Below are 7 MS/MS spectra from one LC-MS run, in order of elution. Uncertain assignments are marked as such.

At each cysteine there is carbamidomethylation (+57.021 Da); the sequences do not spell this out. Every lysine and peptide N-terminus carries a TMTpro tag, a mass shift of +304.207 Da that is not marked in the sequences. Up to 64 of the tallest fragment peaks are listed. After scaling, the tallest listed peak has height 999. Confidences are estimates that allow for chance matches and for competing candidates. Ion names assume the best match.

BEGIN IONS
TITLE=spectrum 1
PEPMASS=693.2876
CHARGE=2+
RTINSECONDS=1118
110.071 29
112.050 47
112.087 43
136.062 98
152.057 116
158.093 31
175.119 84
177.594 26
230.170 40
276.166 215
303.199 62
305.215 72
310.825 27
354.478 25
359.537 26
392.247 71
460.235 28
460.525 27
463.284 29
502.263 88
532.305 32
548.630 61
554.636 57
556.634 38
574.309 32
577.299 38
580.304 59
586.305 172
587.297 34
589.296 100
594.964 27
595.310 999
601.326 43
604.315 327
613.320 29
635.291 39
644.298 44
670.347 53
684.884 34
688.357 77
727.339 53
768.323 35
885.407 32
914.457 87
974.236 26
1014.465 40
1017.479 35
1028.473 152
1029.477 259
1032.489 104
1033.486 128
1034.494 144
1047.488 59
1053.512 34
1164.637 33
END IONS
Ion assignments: 112.087 (imm. R-NH3), 158.093 (y1-NH3), 175.119 (y1), 276.166 (y2), 305.215 (intact tag), 392.247 (b1), 463.284 (b2), 502.263 (y4), 532.305 (b3-H3PO4), 589.296 (y5), 644.298 (precursor-H3PO4 2+)
Likeliest peptide: SAS(+79.97)S(+79.97)SPETR
Assignment confidence: 75%
Lower-ranked matches: SAS(+79.97)SS(+79.97)PETR, probability 10%
Source protein: Serine/arginine repetitive matrix protein 2 (SRRM2, Q9UQ35); Protein positions: 1709-1717; Observed mass: 1384.561 Da

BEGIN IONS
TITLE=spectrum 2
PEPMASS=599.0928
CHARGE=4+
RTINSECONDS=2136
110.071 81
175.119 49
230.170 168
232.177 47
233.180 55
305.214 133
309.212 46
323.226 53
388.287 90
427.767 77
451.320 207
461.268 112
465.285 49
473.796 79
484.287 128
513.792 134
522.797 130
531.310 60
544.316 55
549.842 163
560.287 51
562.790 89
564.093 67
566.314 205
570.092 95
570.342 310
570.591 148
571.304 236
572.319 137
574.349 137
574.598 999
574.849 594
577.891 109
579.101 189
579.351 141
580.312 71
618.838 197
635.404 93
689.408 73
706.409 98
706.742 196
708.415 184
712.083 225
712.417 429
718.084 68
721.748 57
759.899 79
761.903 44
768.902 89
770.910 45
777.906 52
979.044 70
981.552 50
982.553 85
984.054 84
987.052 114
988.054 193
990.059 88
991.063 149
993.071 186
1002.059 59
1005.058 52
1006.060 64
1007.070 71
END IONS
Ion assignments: 305.214 (intact tag), 309.212 (b2 2+), 427.767 (b5-H3PO4 2+), 451.320 (y1), 513.792 (b7-H3PO4 2+), 571.304 (b8-H3PO4 2+), 574.598 (precursor-H3PO4 4+), 574.849 (precursor-H3PO4 4+ isotope), 577.891 (y5 2+), 635.404 (y6 2+), 712.417 (y8-H2O 2+)
Likeliest peptide: RRPAS(+79.97)GDDLSAKK
Assignment confidence: 90%
Lower-ranked matches: none found
Mass error: +0.5 ppm; Bond coverage: 4 of 12; Source protein: DCN1-like protein 4 (DCUN1D4, Q92564); Protein positions: 67-79; Observed mass: 2392.342 Da

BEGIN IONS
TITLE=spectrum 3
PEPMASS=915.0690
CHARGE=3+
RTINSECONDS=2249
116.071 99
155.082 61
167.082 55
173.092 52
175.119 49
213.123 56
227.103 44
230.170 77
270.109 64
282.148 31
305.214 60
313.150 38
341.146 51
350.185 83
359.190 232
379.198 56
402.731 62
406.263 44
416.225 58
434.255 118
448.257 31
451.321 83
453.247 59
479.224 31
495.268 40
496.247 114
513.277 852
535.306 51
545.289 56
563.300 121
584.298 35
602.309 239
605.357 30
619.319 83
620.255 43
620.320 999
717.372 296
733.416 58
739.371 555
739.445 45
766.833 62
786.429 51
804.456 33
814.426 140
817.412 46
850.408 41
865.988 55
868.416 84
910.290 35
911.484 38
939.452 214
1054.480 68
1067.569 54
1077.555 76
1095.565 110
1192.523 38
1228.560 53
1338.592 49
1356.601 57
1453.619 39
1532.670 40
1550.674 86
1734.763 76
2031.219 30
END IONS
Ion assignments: 155.082 (internal-GP), 175.119 (y1), 227.103 (internal-EP), 270.109 (internal-PDG), 305.214 (intact tag), 313.150 (y6-NH3 2+), 341.146 (internal-PDGA), 406.263 (a1), 416.225 (y4), 434.255 (b1), 495.268 (y5-H2O), 496.247 (y5-NH3), 513.277 (y5), 535.306 (a2), 545.289 (b2-H2O), 563.300 (b2), 602.309 (b3-H2O), 620.320 (b3), 717.372 (b4), 739.371 (y7), 786.429 (a5), 814.426 (b5), 850.408 (y8-H2O), 868.416 (y8), 911.484 (b6), 939.452 (y9), 1054.480 (y10), 1077.555 (b8-H3PO4), 1338.592 (y14-H2O), 1356.601 (y14), 1453.619 (y15-H2O), 1550.674 (y16-H2O), 1734.763 (y18-H3PO4)
Likeliest peptide: EEGPPPPS(+79.97)PDGASSDAEPEPPSGR
Assignment confidence: 35%
Lower-ranked matches: EEGPPPPSPDGASS(+79.97)DAEPEPPSGR, probability 30%; EEGPPPPSPDGAS(+79.97)SDAEPEPPSGR, probability 20%
Source protein: Structural maintenance of chromosomes protein 4 (SMC4, Q9NTJ3); Protein positions: 15-38; Observed mass: 2742.185 Da

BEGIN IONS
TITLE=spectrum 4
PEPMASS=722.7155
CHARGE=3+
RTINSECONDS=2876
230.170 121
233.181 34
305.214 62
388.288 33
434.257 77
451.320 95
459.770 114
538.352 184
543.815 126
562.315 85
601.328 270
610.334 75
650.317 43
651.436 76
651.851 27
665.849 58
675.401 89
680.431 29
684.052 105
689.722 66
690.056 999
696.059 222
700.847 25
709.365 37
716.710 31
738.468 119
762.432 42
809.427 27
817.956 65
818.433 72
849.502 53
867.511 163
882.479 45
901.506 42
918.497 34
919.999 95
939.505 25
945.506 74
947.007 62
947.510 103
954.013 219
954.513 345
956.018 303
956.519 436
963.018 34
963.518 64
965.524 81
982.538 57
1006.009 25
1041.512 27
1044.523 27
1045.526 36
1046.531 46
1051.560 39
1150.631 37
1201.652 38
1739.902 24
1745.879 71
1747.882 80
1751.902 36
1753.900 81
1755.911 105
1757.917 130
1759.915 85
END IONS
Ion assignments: 305.214 (intact tag), 434.257 (b1), 451.320 (y1), 459.770 (b6 2+), 538.352 (y2), 543.815 (b8-H3PO4 2+), 562.315 (b3), 601.328 (b9-H3PO4 2+), 650.317 (b9 2+), 651.436 (y3), 665.849 (b10-H3PO4 2+), 675.401 (b4), 690.056 (precursor-H3PO4 3+), 709.365 (b11-H3PO4 2+), 716.710 (precursor-H2O 3+), 738.468 (y4), 762.432 (b5), 809.427 (b13-H3PO4 2+), 817.956 (y13-H3PO4 2+), 849.502 (y5-H2O), 867.511 (y5), 901.506 (b6-NH3), 982.538 (y6), 1051.560 (y7-H3PO4), 1150.631 (y8-H3PO4), 1201.652 (b9-H3PO4)
Likeliest peptide: EGALSRVS(+79.97)DESLSK
Assignment confidence: 99%
Lower-ranked matches: none found
Mass error: +0.9 ppm; Bond coverage: 11 of 13; Source protein: Sodium-dependent phosphate transporter 2 (SLC20A2, Q08357); Protein positions: 249-262; Observed mass: 2165.125 Da

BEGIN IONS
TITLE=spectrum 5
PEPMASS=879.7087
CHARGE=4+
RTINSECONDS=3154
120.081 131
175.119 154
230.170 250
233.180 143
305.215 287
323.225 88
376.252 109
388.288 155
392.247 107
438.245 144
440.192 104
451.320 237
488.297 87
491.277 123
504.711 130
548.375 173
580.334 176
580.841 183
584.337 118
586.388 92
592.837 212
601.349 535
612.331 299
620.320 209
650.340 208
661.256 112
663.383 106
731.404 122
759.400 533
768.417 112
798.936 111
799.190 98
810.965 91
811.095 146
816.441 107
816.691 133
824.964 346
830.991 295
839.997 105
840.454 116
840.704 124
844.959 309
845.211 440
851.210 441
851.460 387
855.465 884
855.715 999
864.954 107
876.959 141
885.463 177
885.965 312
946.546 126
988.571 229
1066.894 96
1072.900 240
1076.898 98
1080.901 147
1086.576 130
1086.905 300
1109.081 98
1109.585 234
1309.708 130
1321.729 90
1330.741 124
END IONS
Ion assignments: 120.081 (imm. F), 175.119 (y1), 305.215 (intact tag), 392.247 (b1), 438.245 (y4-H3PO4), 584.337 (a3), 601.349 (y11-H3PO4 2+), 612.331 (b3), 650.340 (y11 2+), 731.404 (a4), 759.400 (b4), 824.964 (b10 2+), 885.463 (y16-H3PO4 2+), 885.965 (y16-H3PO4 2+ isotope), 988.571 (y9-H3PO4), 1109.081 (b15 2+), 1109.585 (b15 2+ isotope)
Likeliest peptide: SGYFPSSSVKPCPVDGRPPISRPPS(+79.97)R
Assignment confidence: 85%
Lower-ranked matches: SGYFPSSSVKPCPVDGRPPIS(+79.97)RPPSR, probability 5%
Mass error: +0.4 ppm; Bond coverage: 6 of 25; Source protein: Guanine nucleotide exchange factor VAV2 (VAV2, P52735); Protein positions: 639-664; Observed mass: 3514.806 Da

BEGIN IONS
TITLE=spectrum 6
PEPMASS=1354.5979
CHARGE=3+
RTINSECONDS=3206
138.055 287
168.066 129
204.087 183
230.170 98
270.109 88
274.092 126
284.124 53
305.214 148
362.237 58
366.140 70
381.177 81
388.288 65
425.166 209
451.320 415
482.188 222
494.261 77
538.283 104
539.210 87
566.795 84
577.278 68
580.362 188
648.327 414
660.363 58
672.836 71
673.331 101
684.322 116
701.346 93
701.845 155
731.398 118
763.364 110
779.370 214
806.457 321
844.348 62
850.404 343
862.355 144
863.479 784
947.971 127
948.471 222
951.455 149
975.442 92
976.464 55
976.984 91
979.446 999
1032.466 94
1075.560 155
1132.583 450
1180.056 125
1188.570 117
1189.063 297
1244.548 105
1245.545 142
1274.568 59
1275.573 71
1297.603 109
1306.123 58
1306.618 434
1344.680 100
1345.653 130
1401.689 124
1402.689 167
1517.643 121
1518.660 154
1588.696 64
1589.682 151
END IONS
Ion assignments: 270.109 (internal-DGP), 284.124 (internal-DAP), 305.214 (intact tag), 362.237 (b1), 381.177 (internal-DAPP), 425.166 (internal-PPDD), 451.320 (y1), 482.188 (internal-PPDDG), 494.261 (internal-PPGEL), 538.283 (y7 2+), 539.210 (internal-PDGPDG), 566.795 (y8 2+), 580.362 (y2), 648.327 (b5), 672.836 (y10 2+), 673.331 (y10 2+ isotope), 701.346 (y11 2+), 701.845 (y11 2+ isotope), 779.370 (b6), 806.457 (y4), 850.404 (b7), 863.479 (y5), 947.971 (y16 2+), 948.471 (y16 2+ isotope), 951.455 (a8), 979.446 (b8), 1075.560 (y7), 1132.583 (y8), 1180.056 (y21-NH3 2+), 1188.570 (y21 2+), 1189.063 (y21 2+ isotope), 1274.568 (b11-H3PO4), 1275.573 (b11-H3PO4 isotope), 1401.689 (y11), 1402.689 (y11 isotope), 1517.643 (b14-H3PO4), 1588.696 (b15-H3PO4)
Likeliest peptide: GGGGDMAEPS(+79.97)EAGDAPPDDGPPGELGPDGPDGPEEK
Assignment confidence: 99%
Lower-ranked matches: none found
Mass error: +1.6 ppm; Bond coverage: 15 of 35; Source protein: U1 small nuclear ribonucleoprotein 70 kDa (SNRNP70, P08621); Protein positions: 311-346; Observed mass: 4060.772 Da

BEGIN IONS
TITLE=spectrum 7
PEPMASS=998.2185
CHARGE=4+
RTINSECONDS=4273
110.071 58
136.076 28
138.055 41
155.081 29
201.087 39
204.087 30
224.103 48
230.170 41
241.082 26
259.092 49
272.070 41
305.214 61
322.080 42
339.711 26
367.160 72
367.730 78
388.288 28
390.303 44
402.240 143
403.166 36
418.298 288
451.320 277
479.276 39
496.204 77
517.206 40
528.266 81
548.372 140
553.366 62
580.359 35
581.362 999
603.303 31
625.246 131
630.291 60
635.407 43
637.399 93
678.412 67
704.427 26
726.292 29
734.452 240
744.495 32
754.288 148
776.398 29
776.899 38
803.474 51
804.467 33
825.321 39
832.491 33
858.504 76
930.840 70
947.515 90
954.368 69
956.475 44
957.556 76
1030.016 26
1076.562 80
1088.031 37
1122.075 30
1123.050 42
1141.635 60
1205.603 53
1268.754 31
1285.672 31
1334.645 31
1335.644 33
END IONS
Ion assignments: 110.071 (imm. H), 136.076 (imm. Y), 155.081 (internal-PG), 201.087 (internal-EA), 241.082 (internal-EE-H2O), 259.092 (internal-EE), 305.214 (intact tag), 322.080 (internal-PGS(+79.97)), 367.160 (internal-PPGD), 367.730 (y3 2+), 390.303 (a1), 402.240 (y4-H3PO4 2+), 418.298 (b1), 451.320 (y1), 479.276 (y6-H3PO4 2+), 496.204 (internal-PPGDE), 528.266 (y6 2+), 553.366 (a2), 581.362 (b2), 625.246 (internal-PPGDEE), 637.399 (y2), 678.412 (b3), 734.452 (y3), 776.398 (y12-H3PO4 2+), 776.899 (y12-H3PO4 2+ isotope), 803.474 (y4-H3PO4), 832.491 (b5), 947.515 (b6), 957.556 (y6-H3PO4), 1030.016 (y17-H3PO4 2+), 1076.562 (b7), 1123.050 (y19-H3PO4 2+), 1141.635 (y8-H3PO4), 1205.603 (b8), 1334.645 (b9), 1335.644 (b9 isotope)
Likeliest peptide: LYPPGDEEEAELADSSGLYHEGSPSPGS(+79.97)PWK
Assignment confidence: 99%
Lower-ranked matches: none found
Mass error: -2.3 ppm; Bond coverage: 12 of 30; Source protein: NFATC2-interacting protein (NFATC2IP, Q8NCF5); Protein positions: 146-176; Observed mass: 3988.845 Da

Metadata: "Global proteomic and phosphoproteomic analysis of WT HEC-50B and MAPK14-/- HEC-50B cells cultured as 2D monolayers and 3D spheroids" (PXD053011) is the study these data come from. The analysed material came from Homo sapiens. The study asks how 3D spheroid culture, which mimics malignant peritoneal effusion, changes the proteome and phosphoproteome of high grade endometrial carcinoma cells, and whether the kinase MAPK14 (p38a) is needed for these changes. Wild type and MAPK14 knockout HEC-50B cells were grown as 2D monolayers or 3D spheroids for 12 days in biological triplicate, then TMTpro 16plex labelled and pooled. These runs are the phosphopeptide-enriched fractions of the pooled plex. Recorded for this sample: strain: HEC-50B; material: cells; time: 12 days culture; extract: phosphopeptides (Fe-NTA enrichment); mixed conditions: wild type and MAPK14 knockout, 2D monolayer and 3D spheroid; fraction: 1. Protease for the digest: trypsin. Precursors were fragmented using HCD; instrument: Orbitrap Exploris 480.